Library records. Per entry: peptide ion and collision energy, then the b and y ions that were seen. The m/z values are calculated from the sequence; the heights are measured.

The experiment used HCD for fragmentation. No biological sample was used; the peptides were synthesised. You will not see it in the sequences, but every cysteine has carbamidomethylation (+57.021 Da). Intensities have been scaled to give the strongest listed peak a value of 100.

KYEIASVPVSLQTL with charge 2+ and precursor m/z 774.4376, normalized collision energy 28
132.102 : 6.9 y1
233.150 : 36.9 y2
292.166 : 3.4 b2
361.208 : 13.2 y3
396.219 : 1.1 b7(2+)
421.208 : 4.2 b3
444.745 : 6.4 b8(2+)
474.292 : 1.6 y4
494.279 : 2.4 b9(2+)
534.292 : 11.6 b4
537.795 : 5.2 b10(2+)
561.324 : 3.5 y5
594.337 : 3.2 b11(2+)
605.329 : 13.5 b5
658.366 : 2.2 b12(2+)
692.361 : 11.6 b6
708.890 : 16.5 b13(2+)
757.445 : 72.8 y7
791.430 : 100.0 b7
856.514 : 3.0 y8
888.483 : 2.7 b8
987.551 : 21.9 b9
1074.583 : 18.8 b10
1187.667 : 14.2 b11
1315.726 : 9.3 b12

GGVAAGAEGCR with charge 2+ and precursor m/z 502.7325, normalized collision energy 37
115.050 : 1.8 b2
175.119 : 11.1 y1
214.119 : 48.1 b3
285.156 : 16.7 b4
296.629 : 3.0 y5(2+)
335.150 : 2.4 y2
392.171 : 25.3 y3
521.214 : 14.7 y4
592.251 : 17.0 y5
649.272 : 100.0 y6
720.309 : 67.8 y7
791.346 : 54.2 y8

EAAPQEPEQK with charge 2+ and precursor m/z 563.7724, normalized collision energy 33
147.113 : 18.9 y1
201.087 : 74.8 b2
272.124 : 10.8 b3
275.171 : 27.6 y2
404.214 : 4.2 y3
428.214 : 84.4 y7(2+)
463.733 : 4.7 y8(2+)
497.235 : 1.3 b5
501.267 : 100.0 y4
626.278 : 0.9 b6
630.309 : 28.1 y5
723.331 : 1.3 b7
758.368 : 15.9 y6
855.421 : 49.0 y7
926.458 : 4.4 y8

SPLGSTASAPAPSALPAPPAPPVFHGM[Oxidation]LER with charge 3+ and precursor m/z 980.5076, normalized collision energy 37
175.119 : 23.2 y1
185.092 : 40.4 b2
298.176 : 14.2 b3
355.198 : 29.5 b4
379.684 : 3.1 y6(2+)
417.246 : 4.5 y3
442.230 : 11.8 b5
502.753 : 4.4 y8(2+)
543.277 : 7.1 b6
551.279 : 23.8 y9(2+)
564.281 : 8.2 y4
599.805 : 99.9 y10(2+)
614.314 : 16.8 b7
621.302 : 11.8 y5
635.324 : 11.8 y11(2+)
683.850 : 10.6 y12(2+)
732.377 : 100.0 y13(2+)
758.361 : 10.0 y6
772.384 : 50.1 b9
869.436 : 5.1 b10
905.430 : 11.6 y7
940.473 : 58.1 b11
1004.498 : 4.9 y8
1101.551 : 16.3 y9
1124.558 : 4.2 b13
1195.595 : 12.6 b14
1198.604 : 33.3 y10
1269.641 : 7.2 y11
1308.679 : 6.5 b15
1366.694 : 18.5 y12
1463.746 : 14.6 y13
1631.836 : 12.4 y15

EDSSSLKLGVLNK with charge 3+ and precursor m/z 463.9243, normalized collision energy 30
131.081 : 10.1 y2(2+)
147.113 : 100.0 y1
261.156 : 37.2 y2
374.240 : 22.6 y3
386.258 : 23.5 y7(2+)
442.800 : 10.9 y8(2+)
486.316 : 54.4 y9(2+)
529.832 : 45.0 y10(2+)
530.330 : 89.4 y5
573.348 : 41.2 y11(2+)
622.330 : 12.4 b12(2+)
630.862 : 20.8 y12(2+)
643.414 : 45.8 y6
771.509 : 13.2 y7